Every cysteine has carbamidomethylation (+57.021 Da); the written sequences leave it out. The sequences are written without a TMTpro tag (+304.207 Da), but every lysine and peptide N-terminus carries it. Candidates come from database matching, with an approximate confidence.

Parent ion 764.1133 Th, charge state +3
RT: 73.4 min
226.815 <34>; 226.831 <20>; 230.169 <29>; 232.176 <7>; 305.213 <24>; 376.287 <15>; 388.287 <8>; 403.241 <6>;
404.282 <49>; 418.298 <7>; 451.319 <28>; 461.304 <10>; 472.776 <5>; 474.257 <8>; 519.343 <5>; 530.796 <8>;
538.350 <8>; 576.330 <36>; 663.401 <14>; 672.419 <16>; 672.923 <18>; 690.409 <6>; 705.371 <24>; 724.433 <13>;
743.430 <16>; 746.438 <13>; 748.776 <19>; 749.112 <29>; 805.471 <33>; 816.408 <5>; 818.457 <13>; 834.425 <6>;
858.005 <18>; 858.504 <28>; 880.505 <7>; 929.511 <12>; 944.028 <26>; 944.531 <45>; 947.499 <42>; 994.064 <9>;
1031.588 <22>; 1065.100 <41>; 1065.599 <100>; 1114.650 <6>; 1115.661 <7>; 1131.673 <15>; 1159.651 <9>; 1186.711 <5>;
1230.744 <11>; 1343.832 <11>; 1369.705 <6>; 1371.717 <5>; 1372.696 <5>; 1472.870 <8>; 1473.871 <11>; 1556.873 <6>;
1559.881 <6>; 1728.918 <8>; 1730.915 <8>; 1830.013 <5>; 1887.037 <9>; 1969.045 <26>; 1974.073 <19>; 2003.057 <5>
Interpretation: VGDEIEIVGIRPT(+27.99)QK
Probability: 0.85
Next best: other, 0.15
PTMs: formylation on T13; Elemental formula: C89[13C]14H174N22[15N]4O31; Monoisotopic mass: 2289.3189 Da; Mass error: -0.4 ppm; Matched intensity: 51%; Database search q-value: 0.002; From protein: Elongation factor Tu (tuf, Q6MJ00); Species: Bdellovibrio bacteriovorus; Neutral mass: 2289.318 Da
Explained peaks: 305.21 tag ion | 376.29 a1 | 403.24 y4^2+ | 404.28 b1 | 451.32 y1 | 461.30 b2 | 472.78 y5-17^2+ | 576.33 b3 | 672.42 y9^2+ | 672.92 y9^2+ iso1 | 690.41 y3-18 | 705.37 b4 | 743.43 b11^2+ | 805.47 y4 | 818.46 b5 | 858.01 y12^2+ | 858.50 y12^2+ iso1 | 944.03 y14^2+ | 944.53 y14^2+ iso1 | 947.50 b6 | 1114.65 y7-17 | 1115.66 y7-17 iso1 | 1131.67 y7 | 1159.65 b8 | 1230.74 y8 | 1343.83 y9 | 1472.87 y10 | 1473.87 y10 iso1 | 1830.01 y13 | 1887.04 y14

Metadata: Protease for the digest: trypsin. Mass spectrometer used: Orbitrap Fusion Lumos.